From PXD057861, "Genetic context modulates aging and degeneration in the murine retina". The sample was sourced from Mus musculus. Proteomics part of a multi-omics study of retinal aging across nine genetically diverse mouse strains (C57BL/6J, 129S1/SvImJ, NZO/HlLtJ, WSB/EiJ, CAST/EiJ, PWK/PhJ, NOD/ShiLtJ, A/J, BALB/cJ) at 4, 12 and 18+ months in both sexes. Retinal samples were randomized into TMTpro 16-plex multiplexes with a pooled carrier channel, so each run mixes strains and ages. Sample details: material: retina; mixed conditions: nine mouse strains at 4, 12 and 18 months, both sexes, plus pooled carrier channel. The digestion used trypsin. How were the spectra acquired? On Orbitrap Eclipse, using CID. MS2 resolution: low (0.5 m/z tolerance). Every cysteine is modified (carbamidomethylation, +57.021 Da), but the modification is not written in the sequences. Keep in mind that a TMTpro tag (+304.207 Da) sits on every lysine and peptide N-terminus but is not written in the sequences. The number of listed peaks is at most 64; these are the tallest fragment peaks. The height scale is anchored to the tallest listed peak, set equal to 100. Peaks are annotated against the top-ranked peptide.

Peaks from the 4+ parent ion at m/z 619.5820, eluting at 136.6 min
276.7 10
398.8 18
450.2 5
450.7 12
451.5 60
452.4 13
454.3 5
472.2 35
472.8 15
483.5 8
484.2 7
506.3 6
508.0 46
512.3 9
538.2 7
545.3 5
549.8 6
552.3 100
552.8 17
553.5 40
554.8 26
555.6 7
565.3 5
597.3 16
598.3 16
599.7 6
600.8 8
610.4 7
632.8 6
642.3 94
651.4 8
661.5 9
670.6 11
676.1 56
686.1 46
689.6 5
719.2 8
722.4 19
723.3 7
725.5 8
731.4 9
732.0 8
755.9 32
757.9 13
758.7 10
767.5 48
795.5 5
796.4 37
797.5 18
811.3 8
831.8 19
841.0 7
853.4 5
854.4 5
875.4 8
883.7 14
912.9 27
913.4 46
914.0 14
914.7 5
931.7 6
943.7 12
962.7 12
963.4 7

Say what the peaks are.
451.5 = y1 | 552.3 = y2 | 731.4 = y9^2+ | 610.4 = b3 | 725.5 = b4 | 796.4 = b5 | 943.7 = b6 | 686.1 = b10^2+ | 913.4 = b13^2+ | 962.7 = b14^2+ | 831.8 = b12^2+ or y11-H2O^2+ | 797.5 = b5 13C

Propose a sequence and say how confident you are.
FSADAFADQLYQYVTK, 99%